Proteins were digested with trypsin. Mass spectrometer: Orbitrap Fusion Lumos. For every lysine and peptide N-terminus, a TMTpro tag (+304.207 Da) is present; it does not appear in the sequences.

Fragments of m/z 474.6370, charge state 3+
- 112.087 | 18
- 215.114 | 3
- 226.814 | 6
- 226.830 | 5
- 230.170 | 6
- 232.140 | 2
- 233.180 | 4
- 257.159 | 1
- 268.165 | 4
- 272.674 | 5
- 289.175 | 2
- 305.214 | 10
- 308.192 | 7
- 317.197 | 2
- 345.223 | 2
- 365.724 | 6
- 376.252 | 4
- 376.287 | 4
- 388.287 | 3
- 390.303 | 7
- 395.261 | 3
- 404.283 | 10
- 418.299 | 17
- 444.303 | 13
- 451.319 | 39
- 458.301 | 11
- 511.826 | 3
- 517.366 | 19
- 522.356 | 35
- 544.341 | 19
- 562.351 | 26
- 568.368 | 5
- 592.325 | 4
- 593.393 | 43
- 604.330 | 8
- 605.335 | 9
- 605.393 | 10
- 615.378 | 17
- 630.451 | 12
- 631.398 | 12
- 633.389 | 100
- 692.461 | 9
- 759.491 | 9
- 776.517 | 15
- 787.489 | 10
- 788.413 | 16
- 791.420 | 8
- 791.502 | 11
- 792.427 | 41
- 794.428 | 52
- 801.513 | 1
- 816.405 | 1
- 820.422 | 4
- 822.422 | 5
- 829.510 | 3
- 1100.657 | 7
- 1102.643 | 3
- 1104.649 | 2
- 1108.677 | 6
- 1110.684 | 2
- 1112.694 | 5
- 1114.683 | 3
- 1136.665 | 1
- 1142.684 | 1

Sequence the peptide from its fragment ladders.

The precursor m/z of 474.6370 at charge 3+ translates to a neutral mass of 1420.889 Da.

y ions in order from the C-terminus, measured from water plus a proton (19.018):
y1 451.319: +432.301 = K(+304.21)
y2 522.356: +71.037 = A
y3 593.393: +71.037 = A
y4 692.461: +99.068 = V
Subtract the last y ion from the whole peptide (MH+): 729.44 = an unassigned stretch

Start at 1.007 (a proton) and follow the b series from the N-terminus:
b1 404.283: +403.276 = V with the terminal +304.21
b3 562.351: +158.068 = possibly A + S, or G + T
b4 633.389: +71.038 = A
b6 829.510: +196.121 = possibly P + V
Beyond the last b ion, up to the whole peptide (MH+, less water): 574.38 = an unassigned stretch

Given the precursor mass, the b ion at 633.389 and the y ion at 692.461 break bonds that are 97.05 apart: P

From these steps alone: V[158.068]APVAAK.

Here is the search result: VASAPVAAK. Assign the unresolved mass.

158.068 Da is AS, whose residues add up to 158.069.
The whole peptide comes to 1420.890 Da, against 1420.889 measured.

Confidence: very strong
Annotated peaks: 268.165 -> int. APV, 305.214 -> cleaved tag, 376.287 -> a1, 395.261 -> y5 2+, 404.283 -> b1, 451.319 -> y1, 522.356 -> y2, 544.341 -> b3-H2O, 562.351 -> b3, 593.393 -> y3, 605.393 -> a4, 615.378 -> b4-H2O, 633.389 -> b4, 692.461 -> y4, 801.513 -> a6, 829.510 -> b6